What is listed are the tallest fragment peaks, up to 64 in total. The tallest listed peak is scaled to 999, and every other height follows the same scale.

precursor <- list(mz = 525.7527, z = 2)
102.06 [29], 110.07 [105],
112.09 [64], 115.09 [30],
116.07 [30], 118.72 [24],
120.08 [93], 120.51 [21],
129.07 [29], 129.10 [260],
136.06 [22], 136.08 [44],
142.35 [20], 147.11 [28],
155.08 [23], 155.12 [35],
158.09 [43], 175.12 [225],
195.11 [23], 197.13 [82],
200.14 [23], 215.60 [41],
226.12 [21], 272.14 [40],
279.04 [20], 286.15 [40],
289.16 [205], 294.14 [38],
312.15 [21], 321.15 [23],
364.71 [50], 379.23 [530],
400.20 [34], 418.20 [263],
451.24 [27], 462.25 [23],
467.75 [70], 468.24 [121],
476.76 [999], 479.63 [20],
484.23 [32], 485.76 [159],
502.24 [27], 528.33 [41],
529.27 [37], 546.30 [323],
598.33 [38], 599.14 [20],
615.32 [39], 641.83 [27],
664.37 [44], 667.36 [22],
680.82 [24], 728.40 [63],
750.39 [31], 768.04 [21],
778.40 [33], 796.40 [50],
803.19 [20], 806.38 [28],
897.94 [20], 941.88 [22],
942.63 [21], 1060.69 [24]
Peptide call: unassigned
Observed mass: 1049.491 Da

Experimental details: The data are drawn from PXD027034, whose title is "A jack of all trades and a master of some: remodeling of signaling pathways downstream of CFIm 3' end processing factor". This one is from Homo sapiens. Sample conditions: material: cultured cells (cell line). The mass spectrometer was Q Exactive HF.